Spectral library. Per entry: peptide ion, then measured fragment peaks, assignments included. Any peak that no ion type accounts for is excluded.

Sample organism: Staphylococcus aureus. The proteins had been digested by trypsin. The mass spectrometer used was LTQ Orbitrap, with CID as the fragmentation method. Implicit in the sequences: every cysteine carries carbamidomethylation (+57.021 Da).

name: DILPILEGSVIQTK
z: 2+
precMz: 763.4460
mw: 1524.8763
mz: [592.848, 1184.688, 649.390, 732.425, 861.467, 794.466, 1150.672, 974.552, 665.423, 754.440, 1019.576, 489.303, 1278.731, 342.203, 675.403, 1037.588, 376.219, 851.487, 583.843, 588.372, 1379.776, 552.339, 938.519, 1297.778, 229.118, 1132.659, 1166.677, 358.209, 1087.636, 439.255, 453.270, 248.160, 359.192]
RelativeIntensity: [10000, 6670, 2605, 2452, 1652, 1425, 1416, 1212, 1019, 984, 983, 964, 717, 626, 544, 519, 517, 384, 344, 317, 287, 266, 251, 249, 225, 215, 197, 191, 181, 172, 153, 132, 120]
assignment: ["y11²⁺", "y11", "y12²⁺", "y7", "y8", "b7", "b11", "y9", "b6", "precursor-H2O²⁺", "b10-H2O", "y4", "b12", "b3", "y6", "b10", "y3", "b8", "y11-H2O²⁺", "y5", "b13", "b5", "b9", "y12", "b2", "b11-H2O", "y11-H2O", "y3-H2O", "y10", "b4", "internal PILE", "y2", "y3-NH3"]
Certainty: confident

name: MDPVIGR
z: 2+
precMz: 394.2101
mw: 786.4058
mz: [271.177, 541.346, 247.075, 219.080, 656.372, 345.225, 444.293]
RelativeIntensity: [10000, 6864, 3432, 677, 633, 558, 292]
assignment: ["y5²⁺", "y5", "b2", "a2", "y6", "y3", "y4"]
Certainty: confident